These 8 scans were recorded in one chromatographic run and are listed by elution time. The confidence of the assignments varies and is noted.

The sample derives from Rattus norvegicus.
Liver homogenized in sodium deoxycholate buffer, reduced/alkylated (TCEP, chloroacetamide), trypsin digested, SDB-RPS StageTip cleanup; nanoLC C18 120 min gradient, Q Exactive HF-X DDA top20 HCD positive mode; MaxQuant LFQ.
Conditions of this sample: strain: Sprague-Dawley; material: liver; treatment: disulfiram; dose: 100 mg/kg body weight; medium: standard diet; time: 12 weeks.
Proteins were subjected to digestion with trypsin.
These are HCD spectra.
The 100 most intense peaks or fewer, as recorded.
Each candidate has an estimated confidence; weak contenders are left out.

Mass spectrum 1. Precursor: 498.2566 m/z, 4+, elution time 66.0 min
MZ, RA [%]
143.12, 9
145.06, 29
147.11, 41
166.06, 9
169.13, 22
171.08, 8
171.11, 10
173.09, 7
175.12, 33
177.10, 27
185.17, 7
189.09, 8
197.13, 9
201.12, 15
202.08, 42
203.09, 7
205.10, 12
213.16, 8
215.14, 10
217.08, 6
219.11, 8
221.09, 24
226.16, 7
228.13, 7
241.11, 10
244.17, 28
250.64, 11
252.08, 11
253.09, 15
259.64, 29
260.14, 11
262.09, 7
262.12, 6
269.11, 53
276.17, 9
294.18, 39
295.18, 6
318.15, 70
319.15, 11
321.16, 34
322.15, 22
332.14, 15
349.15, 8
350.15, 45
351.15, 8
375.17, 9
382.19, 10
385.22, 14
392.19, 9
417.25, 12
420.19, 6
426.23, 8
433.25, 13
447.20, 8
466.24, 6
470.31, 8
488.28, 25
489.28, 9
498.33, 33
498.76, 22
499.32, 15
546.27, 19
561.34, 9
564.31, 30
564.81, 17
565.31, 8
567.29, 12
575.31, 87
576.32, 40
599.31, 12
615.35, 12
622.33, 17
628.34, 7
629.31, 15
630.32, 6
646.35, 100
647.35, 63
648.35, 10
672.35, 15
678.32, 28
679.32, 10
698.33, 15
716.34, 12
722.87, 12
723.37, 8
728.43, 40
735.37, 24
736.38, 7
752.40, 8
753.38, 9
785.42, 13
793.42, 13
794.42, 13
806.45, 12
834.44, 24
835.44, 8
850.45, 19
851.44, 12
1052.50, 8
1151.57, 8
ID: (+26.02)-EGHPVTSEPSRPEPAVFK (prob. 80%)
Assigned peaks: 147.11 is y1, 294.18 is y2, 197.13 is y3++, 561.34 is y5, 564.31 is y10++, 672.35 is y12++, 722.87 is y13++, 350.15 is b3, 447.20 is b4, 546.27 is b5, 276.17 is y2-H2O, 385.22 is y7-H2O++, 332.14 is b3-H2O, 629.31 is b6-H2O, 716.34 is b7-H2O, 322.15 is a3, 295.18 is y2 isotope, 351.15 is b3 isotope, 564.81 is y10++ isotope, 565.31 is y10++ 2nd isotope, 630.32 is b6-H2O isotope, 723.37 is y13++ isotope

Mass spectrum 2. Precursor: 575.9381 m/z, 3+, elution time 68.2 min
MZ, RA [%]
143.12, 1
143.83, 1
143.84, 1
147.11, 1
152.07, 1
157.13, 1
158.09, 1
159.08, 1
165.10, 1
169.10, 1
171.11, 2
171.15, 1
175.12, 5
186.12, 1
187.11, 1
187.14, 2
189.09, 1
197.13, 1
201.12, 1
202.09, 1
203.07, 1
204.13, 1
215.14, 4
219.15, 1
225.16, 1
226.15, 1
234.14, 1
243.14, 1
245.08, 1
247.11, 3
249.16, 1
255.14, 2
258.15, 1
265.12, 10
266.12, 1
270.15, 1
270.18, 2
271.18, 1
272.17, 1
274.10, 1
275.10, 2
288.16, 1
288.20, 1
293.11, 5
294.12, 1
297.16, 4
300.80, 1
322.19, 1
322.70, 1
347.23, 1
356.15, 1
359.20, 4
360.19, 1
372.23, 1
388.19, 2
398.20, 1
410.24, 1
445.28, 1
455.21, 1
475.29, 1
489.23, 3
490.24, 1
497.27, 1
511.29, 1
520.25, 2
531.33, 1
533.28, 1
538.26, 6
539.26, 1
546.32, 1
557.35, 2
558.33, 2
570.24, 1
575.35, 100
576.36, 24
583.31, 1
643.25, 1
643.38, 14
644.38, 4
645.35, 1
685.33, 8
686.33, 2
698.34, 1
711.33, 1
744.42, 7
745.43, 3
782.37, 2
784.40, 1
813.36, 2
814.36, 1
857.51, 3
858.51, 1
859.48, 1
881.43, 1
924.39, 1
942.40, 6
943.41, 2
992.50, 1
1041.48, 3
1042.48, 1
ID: no peptide assigned

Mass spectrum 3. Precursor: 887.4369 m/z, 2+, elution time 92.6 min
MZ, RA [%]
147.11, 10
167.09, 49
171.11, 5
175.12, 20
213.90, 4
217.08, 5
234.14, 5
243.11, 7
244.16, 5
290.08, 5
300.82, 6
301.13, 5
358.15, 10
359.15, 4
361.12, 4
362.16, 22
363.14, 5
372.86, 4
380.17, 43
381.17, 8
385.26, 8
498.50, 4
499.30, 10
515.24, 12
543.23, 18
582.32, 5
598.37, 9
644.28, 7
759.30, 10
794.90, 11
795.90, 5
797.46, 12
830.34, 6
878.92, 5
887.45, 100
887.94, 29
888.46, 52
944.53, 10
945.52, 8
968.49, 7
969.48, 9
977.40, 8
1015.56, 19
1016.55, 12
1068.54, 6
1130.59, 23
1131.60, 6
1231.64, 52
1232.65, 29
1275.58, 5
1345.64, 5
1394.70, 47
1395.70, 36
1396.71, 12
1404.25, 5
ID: GQH(+57.02)YTDAFAQVNPLR (prob. 65%) / (+57.02)-GQHYTDAFAQVNPLR (prob. 10%)
These differ only in where the modification sits.
Assigned peaks (best match): 175.12 is y1, 385.26 is y3, 499.30 is y4, 598.37 is y5, 797.46 is y7, 944.53 is y8, 1015.56 is y9, 1130.59 is y10, 1231.64 is y11, 1394.70 is y12, 794.90 is y13++, 380.17 is b3, 543.23 is b4, 644.28 is b5, 759.30 is b6, 830.34 is b7, 977.40 is b8, 1275.58 is b11, 362.16 is b3-H2O, 363.14 is b3-NH3, 515.24 is a4, 878.92 is precursor-NH3++, 217.08 is internal TD, 358.15 is internal H(+57.02)Y, 359.15 is internal H(+57.02)Y isotope, 381.17 is b3 isotope, 1131.60 is y10 isotope, 1232.65 is y11 isotope, 1395.70 is y12 isotope, 1396.71 is y12 2nd isotope

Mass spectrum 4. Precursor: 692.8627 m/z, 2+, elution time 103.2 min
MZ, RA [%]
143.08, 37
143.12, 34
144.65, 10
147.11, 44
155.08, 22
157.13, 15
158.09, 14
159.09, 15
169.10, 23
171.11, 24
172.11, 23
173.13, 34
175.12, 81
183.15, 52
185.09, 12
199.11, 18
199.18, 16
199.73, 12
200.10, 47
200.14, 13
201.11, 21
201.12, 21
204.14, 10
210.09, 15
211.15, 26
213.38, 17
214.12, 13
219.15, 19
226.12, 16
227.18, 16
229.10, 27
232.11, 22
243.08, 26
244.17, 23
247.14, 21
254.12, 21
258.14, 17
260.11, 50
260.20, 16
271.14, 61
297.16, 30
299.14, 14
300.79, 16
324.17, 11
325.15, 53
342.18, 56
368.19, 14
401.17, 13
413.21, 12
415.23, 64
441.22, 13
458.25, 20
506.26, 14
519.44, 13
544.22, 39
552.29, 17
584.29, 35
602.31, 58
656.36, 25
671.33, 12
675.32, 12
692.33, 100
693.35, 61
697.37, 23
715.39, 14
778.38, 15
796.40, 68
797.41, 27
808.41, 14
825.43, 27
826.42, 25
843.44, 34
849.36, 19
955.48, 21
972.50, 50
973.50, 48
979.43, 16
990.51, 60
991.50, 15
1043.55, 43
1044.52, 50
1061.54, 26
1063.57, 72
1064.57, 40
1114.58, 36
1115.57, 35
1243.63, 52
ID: no confident match

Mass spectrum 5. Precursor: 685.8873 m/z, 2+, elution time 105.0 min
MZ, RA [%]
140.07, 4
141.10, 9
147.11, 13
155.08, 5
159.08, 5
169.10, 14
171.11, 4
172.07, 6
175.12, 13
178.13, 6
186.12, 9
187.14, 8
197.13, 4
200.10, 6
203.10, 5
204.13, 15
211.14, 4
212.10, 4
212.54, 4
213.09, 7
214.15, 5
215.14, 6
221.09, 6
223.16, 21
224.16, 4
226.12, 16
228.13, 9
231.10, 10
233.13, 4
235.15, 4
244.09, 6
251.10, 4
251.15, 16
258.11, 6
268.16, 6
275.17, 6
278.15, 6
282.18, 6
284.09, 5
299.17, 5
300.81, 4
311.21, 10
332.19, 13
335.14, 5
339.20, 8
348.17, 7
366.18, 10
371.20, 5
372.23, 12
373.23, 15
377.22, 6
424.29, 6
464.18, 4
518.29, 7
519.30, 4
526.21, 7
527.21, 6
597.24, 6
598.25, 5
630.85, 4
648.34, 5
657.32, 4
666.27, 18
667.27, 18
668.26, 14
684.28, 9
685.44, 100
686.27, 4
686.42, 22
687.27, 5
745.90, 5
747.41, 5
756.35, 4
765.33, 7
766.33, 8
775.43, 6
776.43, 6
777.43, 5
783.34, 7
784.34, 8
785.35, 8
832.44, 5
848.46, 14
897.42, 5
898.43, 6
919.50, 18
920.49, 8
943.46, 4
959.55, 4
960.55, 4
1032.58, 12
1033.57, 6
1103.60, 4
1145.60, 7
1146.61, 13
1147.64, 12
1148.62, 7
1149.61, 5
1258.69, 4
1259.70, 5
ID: LGPALATGN(+0.98)VVVMK (prob. 85%)
Theoretical neutral mass: 1369.7639 Da | Error: -2.8 ppm | Bond coverage: 9 of 13
Assigned peaks: 147.11 is y1, 278.15 is y2, 377.22 is y3, 747.41 is y7, 848.46 is y8, 919.50 is y9, 1032.58 is y10, 1103.60 is y11, 171.11 is b2, 268.16 is b3, 339.20 is b4, 311.21 is a4

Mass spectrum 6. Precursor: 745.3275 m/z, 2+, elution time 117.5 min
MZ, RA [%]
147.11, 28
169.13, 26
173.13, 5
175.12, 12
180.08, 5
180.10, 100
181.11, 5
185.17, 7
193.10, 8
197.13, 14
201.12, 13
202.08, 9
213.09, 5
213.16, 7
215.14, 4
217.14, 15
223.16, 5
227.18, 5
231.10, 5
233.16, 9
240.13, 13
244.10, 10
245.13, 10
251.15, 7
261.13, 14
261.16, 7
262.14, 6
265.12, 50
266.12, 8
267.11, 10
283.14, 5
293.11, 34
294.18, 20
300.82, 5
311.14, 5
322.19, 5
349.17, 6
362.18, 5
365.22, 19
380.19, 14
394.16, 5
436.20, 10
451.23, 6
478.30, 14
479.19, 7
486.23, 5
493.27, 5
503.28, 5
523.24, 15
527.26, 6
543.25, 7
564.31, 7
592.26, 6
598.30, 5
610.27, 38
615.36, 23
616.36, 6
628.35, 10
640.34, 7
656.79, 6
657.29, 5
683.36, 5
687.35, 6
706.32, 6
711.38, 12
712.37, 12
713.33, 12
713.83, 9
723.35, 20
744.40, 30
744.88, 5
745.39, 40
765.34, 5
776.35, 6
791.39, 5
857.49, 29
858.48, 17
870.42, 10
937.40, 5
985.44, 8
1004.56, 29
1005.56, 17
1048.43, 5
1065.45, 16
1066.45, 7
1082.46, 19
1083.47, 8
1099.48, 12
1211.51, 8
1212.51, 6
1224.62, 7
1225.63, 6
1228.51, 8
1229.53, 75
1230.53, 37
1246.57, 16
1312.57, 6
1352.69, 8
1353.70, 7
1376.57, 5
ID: none found

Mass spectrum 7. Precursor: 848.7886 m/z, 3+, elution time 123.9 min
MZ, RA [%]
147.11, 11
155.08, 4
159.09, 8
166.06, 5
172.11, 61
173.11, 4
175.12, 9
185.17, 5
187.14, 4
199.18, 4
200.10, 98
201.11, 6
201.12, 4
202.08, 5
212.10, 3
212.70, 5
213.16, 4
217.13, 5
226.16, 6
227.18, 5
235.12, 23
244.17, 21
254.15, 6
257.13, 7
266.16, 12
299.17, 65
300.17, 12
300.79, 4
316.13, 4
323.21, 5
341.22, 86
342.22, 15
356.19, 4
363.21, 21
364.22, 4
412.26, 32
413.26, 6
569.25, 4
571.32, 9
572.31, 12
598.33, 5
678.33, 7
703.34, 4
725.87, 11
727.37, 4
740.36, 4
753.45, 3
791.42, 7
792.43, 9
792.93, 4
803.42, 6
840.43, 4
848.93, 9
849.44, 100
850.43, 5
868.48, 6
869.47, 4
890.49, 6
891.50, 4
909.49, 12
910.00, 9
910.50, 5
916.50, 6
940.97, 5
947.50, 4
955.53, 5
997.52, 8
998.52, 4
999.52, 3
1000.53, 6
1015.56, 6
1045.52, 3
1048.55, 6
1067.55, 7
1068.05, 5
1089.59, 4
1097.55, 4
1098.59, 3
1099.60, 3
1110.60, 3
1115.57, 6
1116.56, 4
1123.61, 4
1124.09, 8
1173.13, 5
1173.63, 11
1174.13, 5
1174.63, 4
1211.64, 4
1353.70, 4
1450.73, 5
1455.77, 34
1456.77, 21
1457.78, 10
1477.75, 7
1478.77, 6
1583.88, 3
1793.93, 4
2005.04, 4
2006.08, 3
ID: (+57.02)-AAVLWEPHKPFTIEDIEVAPPK (prob. 75%)
Assigned peaks: 147.11 is y1, 244.17 is y2, 341.22 is y3, 753.45 is y7, 868.48 is y8, 997.52 is y9, 1110.60 is y10, 1211.64 is y11, 1455.77 is y13, 1583.88 is y14, 792.43 is y14++, 909.49 is y16++, 1123.61 is y19++, 1173.13 is y20++, 200.10 is b2, 299.17 is b3, 412.26 is b4, 598.33 is b5, 727.37 is b6, 1089.59 is b9, 226.16 is y2-H2O, 323.21 is y3-H2O, 172.11 is a2, 185.17 is internal VL-CO, 213.16 is internal VL, 235.12 is internal PH, 266.16 is internal HK, 300.17 is internal LW, 316.13 is internal WE, 363.21 is internal PHK, 159.09 is imm(W), 173.11 is a2 isotope, 201.11 is b2 isotope, 342.22 is y3 isotope, 364.22 is internal PHK isotope, 413.26 is b4 isotope, 792.93 is y14++ isotope, 1173.63 is y20++ isotope, 1174.13 is y20++ 2nd isotope, 1174.63 is y20++ 3rd isotope, 1456.77 is y13 isotope, 1457.78 is y13 2nd isotope

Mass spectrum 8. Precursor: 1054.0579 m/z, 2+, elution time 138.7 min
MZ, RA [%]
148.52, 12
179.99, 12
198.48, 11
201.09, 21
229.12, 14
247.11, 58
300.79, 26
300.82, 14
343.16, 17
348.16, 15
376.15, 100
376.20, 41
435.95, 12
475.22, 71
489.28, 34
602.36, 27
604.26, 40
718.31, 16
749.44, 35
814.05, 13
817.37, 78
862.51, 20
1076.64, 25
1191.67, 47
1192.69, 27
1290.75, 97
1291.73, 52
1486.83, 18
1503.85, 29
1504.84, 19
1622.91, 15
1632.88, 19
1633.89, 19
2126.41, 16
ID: (+27.99)-FAEVENVVDTILFLLSNR (prob. 90%)
Theoretical neutral mass: 2106.0997 Da | Error: +0.7 ppm | Bond coverage: 13 of 17
Assigned peaks: 376.20 is y3, 489.28 is y4, 602.36 is y5, 749.44 is y6, 862.51 is y7, 1076.64 is y9, 1191.67 is y10, 1290.75 is y11, 1503.85 is y13, 1632.88 is y14, 247.11 is b2, 376.15 is b3, 475.22 is b4, 604.26 is b5, 718.31 is b6, 817.37 is b7, 1486.83 is y13-NH3, 348.16 is a3, 201.09 is internal AE, 229.12 is internal EV, 343.16 is internal VEN, 1504.84 is y13 isotope, 1633.89 is y14 isotope